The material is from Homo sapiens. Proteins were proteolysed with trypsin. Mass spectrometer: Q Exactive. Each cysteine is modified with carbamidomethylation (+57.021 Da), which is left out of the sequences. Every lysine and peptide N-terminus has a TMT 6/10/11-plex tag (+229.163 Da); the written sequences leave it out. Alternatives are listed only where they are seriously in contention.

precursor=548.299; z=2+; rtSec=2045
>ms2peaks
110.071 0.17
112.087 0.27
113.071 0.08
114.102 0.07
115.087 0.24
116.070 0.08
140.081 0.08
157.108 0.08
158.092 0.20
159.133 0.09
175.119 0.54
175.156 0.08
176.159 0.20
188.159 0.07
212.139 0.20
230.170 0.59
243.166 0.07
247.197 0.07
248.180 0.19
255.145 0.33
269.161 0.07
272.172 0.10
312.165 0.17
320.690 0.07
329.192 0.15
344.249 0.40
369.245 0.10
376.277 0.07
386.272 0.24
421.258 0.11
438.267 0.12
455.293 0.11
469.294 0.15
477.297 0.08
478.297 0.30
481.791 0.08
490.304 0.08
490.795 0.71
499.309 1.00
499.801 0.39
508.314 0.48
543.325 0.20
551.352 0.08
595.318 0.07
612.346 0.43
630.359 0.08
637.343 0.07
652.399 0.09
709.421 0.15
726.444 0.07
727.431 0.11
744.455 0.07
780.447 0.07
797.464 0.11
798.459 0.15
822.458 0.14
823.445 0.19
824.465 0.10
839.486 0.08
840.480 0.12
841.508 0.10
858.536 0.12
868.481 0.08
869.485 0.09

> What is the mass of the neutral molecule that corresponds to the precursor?
In daltons, 1094.583, from (m/z − 1.00728) × 2.

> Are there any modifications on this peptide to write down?
Yes, it carries phosphorylation on S2.

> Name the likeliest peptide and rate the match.
RS(ph)LTGPR [fairly high, 95%]

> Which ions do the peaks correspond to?
175.119 (y1), 272.172 (y2), 329.192 (y3), 543.325 (y5), 386.272 (b1), 157.108 (y1-H2O), 158.092 (y1-NH3), 255.145 (y2-NH3), 312.165 (y3-NH3), 612.346 (y6-H3PO4), 455.293 (b2-H3PO4), 726.444 (b5-H3PO4), 499.309 (precursor-H3PO4++), 112.087 (imm(R-NH3)), 230.170 (tag ion)

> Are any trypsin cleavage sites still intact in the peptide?
1 left uncut: after R1.

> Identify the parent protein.
Zinc finger protein 446 (ZNF446, Q9NWS9), residues 387 to 393.

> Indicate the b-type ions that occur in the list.
b1.